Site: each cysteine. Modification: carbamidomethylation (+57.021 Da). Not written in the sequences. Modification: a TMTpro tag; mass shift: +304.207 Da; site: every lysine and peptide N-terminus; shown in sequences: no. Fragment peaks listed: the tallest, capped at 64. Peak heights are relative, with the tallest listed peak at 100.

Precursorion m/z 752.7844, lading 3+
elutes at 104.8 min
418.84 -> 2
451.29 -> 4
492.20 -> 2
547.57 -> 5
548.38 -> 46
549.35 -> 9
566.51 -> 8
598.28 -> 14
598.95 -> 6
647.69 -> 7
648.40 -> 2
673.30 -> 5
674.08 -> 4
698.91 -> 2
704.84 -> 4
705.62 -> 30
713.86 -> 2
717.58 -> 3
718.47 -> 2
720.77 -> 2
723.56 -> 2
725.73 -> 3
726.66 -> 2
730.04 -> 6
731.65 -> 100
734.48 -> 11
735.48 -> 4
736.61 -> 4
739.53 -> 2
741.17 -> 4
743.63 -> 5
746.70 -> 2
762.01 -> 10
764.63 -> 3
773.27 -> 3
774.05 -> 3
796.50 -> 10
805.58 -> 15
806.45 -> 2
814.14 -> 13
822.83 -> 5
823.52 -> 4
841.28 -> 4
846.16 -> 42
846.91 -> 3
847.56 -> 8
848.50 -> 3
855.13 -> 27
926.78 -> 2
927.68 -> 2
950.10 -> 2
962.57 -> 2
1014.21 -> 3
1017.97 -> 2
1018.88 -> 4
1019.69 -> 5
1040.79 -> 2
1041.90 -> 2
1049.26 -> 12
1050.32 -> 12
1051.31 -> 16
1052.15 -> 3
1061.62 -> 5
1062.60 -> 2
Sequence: VKM(ox)PDVDISVPK
Assignment confidence: very strong, 99%
Formula: C83[13C]21H177N17[15N]6O28S | Calculated monoisotopic mass: 2255.3381 Da | Intensity explained: 45% | Protein match: Neuroblast differentiation-associated protein AHNAK (AHNAK, Q09666) | Location: 5143-5154
Fragment matches: y2 (548.38); b10-H2O²⁺ (846.16); b7²⁺ (705.62); b10²⁺ (855.13); b9²⁺ (805.58); b5²⁺ (598.28); y4 (734.48); b8²⁺ (762.01); b9-H2O²⁺ (796.50); y2 isotope (549.35); y5 (847.56); y7 (1061.62); y4 isotope (735.48); y1 (451.29); y5 isotope (848.50); y6 (962.57); y7 isotope (1062.60)

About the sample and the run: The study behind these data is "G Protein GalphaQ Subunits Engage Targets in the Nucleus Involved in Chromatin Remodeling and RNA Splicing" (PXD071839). The specimen is from Homo sapiens. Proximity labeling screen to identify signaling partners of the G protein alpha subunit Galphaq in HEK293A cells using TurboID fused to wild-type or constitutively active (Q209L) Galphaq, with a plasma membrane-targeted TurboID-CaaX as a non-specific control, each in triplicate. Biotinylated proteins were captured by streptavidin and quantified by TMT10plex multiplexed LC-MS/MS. Sample details: strain: HEK293A; material: cells; extract: streptavidin pulldown of biotinylated proteins; multiplexed conditions: Galphaq(Q209L)-TurboID, Galphaq(wild type)-TurboID, TurboID-CaaX control. Proteins were cut into peptides with trypsin. Note that the data were acquired on Orbitrap Fusion with CID fragmentation. The fragment scans are low resolution (about ±0.5 m/z).